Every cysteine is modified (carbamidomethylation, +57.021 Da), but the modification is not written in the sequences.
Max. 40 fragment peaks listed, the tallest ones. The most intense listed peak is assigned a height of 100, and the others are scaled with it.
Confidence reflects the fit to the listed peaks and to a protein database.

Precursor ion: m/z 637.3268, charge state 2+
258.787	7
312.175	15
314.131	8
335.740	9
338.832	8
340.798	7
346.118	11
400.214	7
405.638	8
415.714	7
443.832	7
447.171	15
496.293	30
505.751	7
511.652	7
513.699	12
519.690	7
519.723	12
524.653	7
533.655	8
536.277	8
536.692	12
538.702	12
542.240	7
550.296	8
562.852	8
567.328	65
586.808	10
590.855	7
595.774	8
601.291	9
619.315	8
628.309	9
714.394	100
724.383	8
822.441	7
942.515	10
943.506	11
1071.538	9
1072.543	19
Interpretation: TTEDLFAAIHR
How sure: 99%
Modifications: none
Formula: C56H88N16O18
Mass error: -5.7 ppm
Share of listed intensity explained: 55%
Bonds covered: 8 of 10
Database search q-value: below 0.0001
Protein match: NHS like 1 (NHSL1, A0A3Q1N184)
Identified fragments: {"y2+": 312.18, "y4+": 496.29, "y5+": 567.33, "y6+": 714.39, "y8+": 942.52, "y9+": 1071.54, "y9++": 536.28, "y10++": 586.81, "b4+": 447.17, "y5-NH3+": 550.30, "b3-H2O+": 314.13, "b5-H2O+": 542.24, "precursor-H2O++": 628.31}

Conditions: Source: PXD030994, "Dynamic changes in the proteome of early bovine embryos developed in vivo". Species sampled: Bos taurus. Experimental condition: strain: Holstein (donor dams); material: pooled embryos; setting: developed in vivo; time: 8-12 cell stage. Protease: trypsin. MS/MS acquired on timsTOF Pro.